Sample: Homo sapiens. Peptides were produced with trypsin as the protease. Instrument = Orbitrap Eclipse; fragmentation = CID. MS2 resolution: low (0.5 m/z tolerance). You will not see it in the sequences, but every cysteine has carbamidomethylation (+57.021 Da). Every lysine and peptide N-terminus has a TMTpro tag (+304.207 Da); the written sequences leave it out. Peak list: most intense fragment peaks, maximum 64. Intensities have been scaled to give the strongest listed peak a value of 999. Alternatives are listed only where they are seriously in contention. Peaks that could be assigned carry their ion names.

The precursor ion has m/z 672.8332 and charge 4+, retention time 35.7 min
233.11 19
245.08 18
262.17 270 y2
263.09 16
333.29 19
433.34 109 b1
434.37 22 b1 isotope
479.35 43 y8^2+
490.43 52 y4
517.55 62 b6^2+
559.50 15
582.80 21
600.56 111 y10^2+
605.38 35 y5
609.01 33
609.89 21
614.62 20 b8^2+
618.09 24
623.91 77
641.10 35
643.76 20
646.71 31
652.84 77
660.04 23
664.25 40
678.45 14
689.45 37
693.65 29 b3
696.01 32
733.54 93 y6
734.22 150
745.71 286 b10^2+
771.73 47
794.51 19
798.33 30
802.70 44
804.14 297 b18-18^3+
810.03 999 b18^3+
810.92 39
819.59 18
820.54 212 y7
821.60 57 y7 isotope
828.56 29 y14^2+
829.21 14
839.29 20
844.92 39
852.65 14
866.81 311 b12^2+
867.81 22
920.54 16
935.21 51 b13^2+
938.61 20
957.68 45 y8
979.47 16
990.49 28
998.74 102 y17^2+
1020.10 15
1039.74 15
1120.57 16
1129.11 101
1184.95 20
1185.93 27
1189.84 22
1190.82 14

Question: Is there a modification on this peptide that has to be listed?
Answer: Nope.

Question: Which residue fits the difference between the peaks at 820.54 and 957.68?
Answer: A difference of 137.14 is observed; it matches histidine (H), residue mass 137.06.

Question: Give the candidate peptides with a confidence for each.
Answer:
1) QPYPSRPPFDNQHSQDLDSR	0.99